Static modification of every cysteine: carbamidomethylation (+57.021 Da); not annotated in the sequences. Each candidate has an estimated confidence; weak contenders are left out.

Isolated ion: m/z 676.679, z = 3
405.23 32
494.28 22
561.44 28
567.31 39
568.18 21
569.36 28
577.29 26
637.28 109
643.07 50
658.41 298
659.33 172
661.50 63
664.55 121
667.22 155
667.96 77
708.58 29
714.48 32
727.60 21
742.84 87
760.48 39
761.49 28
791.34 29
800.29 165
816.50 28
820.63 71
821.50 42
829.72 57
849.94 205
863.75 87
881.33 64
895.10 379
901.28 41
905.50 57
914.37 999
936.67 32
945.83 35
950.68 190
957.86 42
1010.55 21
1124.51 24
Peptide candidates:
1. FKITAEDVTCYGQQVLR - 0.55
2. anything else - 0.45
Measured neutral mass: 2027.015 Da
Assignments: b5 at 561.44; b11++ at 664.55; y14++ at 820.63; y7 at 863.75; y9 at 1124.51

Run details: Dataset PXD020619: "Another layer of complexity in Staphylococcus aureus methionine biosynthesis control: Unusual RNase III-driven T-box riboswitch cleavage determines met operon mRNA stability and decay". The sample material stems from Staphylococcus aureus subsp. aureus str. Newman. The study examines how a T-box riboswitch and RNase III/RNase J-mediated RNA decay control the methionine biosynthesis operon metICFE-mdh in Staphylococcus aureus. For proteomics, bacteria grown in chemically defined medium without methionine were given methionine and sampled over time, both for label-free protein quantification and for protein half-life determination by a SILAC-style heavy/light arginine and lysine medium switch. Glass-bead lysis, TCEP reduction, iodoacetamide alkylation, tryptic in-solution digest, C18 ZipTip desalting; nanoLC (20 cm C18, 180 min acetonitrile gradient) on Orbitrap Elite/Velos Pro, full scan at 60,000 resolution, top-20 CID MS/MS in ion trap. The sample: strain: Newman; material: cells; medium: chemically defined medium without methionine; treatment: methionine addition after methionine deprivation; dose: 10 mM methionine. Proteolysis was carried out with trypsin. Expect fragment mass errors of up to 0.5 m/z.